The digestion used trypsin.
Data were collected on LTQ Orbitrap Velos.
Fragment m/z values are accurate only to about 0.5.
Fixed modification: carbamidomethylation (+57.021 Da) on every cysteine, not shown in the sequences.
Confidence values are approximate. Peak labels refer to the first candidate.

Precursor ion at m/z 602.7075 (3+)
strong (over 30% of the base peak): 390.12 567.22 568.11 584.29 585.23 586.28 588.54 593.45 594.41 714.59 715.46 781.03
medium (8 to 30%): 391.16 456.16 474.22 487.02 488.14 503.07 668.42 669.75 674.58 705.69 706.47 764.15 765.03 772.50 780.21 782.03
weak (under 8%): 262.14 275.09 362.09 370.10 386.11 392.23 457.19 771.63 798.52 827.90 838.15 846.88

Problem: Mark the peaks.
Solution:
ion	m/z
y13++	781.03
y14++ +K(+4)	846.88
b10++	567.22
y14-H2O++	838.15

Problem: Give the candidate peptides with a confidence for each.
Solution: IK(+4)K(+4)PEGK(+4)PDQK(+4)FDQK(+4) [near certain]

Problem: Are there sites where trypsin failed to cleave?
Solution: No.